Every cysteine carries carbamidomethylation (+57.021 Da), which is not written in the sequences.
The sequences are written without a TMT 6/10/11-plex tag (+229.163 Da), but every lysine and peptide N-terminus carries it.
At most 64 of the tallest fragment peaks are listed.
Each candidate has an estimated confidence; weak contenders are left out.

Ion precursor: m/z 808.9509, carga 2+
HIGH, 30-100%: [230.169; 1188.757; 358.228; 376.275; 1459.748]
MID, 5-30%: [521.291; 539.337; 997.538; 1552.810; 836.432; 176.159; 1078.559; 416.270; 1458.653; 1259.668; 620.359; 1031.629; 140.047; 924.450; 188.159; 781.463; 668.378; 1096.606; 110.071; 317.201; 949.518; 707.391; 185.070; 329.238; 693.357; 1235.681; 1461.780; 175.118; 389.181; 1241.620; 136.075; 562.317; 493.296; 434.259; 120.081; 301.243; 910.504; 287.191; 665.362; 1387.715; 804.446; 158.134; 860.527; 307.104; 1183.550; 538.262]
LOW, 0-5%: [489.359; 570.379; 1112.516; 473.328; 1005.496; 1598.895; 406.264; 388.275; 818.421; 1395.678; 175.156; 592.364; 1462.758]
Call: QYVSELEYK
Conf.: very strong, 99%
Modifications: only the fixed ones
Formula: C69[13C]8H119N13[15N]2O22
Mass error: +0.6 ppm
Explained intensity: 48%
Bond coverage: 8 of 8
Measured neutral mass: 1615.887 Da
Stretches of unproven order: none
Peak labels: 136.075 imm(Y) | 230.169 intact tag | 358.228 b1 | 376.275 y1 | 493.296 a2 | 521.291 b2 | 539.337 y2 | 592.364 a3 | 620.359 b3 | 668.378 y3 | 707.391 b4 | 781.463 y4 | 818.421 b5-H2O | 836.432 b5 | 910.504 y5 | 949.518 b6 | 997.538 y6 | 1078.559 b7 | 1096.606 y7 | 1241.620 b8 | 1259.668 y8

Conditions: The sample comes from Nematostella vectensis. Experimental condition: material: decellularized mesoglea (extracellular matrix). The sample was digested using trypsin. Run on Q Exactive.